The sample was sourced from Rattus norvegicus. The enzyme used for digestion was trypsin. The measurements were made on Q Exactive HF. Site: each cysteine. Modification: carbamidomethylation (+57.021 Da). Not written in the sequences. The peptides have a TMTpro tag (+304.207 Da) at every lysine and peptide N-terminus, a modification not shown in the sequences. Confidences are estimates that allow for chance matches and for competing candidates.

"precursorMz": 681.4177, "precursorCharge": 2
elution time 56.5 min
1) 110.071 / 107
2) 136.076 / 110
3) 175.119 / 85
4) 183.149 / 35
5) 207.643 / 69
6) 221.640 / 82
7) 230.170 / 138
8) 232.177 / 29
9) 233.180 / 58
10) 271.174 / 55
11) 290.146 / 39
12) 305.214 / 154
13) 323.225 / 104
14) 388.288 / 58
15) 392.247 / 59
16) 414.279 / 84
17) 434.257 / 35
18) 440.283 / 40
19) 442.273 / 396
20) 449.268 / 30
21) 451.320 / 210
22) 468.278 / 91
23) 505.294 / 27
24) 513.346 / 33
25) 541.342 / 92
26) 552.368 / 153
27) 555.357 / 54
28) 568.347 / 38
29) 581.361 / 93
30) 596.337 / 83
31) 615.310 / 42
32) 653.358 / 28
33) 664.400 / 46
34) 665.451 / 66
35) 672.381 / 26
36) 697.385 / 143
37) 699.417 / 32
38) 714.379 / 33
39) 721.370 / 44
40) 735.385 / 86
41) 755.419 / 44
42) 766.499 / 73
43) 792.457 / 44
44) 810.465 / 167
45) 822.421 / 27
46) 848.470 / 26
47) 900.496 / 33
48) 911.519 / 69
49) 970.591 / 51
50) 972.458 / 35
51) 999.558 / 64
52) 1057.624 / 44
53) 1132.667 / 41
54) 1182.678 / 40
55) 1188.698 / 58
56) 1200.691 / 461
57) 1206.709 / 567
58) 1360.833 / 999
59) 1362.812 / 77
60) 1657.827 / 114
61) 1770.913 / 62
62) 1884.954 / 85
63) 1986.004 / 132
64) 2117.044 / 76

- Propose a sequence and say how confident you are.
  SGFTITK, 99%

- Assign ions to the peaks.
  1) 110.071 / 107 n/a
2) 136.076 / 110 n/a
3) 175.119 / 85 n/a
4) 183.149 / 35 n/a
5) 207.643 / 69 n/a
6) 221.640 / 82 n/a
7) 230.170 / 138 n/a
8) 232.177 / 29 n/a
9) 233.180 / 58 n/a
10) 271.174 / 55 n/a
11) 290.146 / 39 n/a
12) 305.214 / 154 intact tag
13) 323.225 / 104 n/a
14) 388.288 / 58 n/a
15) 392.247 / 59 b1
16) 414.279 / 84 n/a
17) 434.257 / 35 n/a
18) 440.283 / 40 n/a
19) 442.273 / 396 n/a
20) 449.268 / 30 b2
21) 451.320 / 210 y1
22) 468.278 / 91 n/a
23) 505.294 / 27 n/a
24) 513.346 / 33 n/a
25) 541.342 / 92 n/a
26) 552.368 / 153 y2
27) 555.357 / 54 n/a
28) 568.347 / 38 a3
29) 581.361 / 93 n/a
30) 596.337 / 83 b3
31) 615.310 / 42 n/a
32) 653.358 / 28 n/a
33) 664.400 / 46 n/a
34) 665.451 / 66 y3
35) 672.381 / 26 n/a
36) 697.385 / 143 b4
37) 699.417 / 32 n/a
38) 714.379 / 33 n/a
39) 721.370 / 44 n/a
40) 735.385 / 86 n/a
41) 755.419 / 44 n/a
42) 766.499 / 73 y4
43) 792.457 / 44 b5-H2O
44) 810.465 / 167 b5
45) 822.421 / 27 n/a
46) 848.470 / 26 n/a
47) 900.496 / 33 n/a
48) 911.519 / 69 b6
49) 970.591 / 51 y6
50) 972.458 / 35 n/a
51) 999.558 / 64 n/a
52) 1057.624 / 44 n/a
53) 1132.667 / 41 n/a
54) 1182.678 / 40 n/a
55) 1188.698 / 58 n/a
56) 1200.691 / 461 n/a
57) 1206.709 / 567 n/a
58) 1360.833 / 999 n/a
59) 1362.812 / 77 n/a
60) 1657.827 / 114 n/a
61) 1770.913 / 62 n/a
62) 1884.954 / 85 n/a
63) 1986.004 / 132 n/a
64) 2117.044 / 76 n/a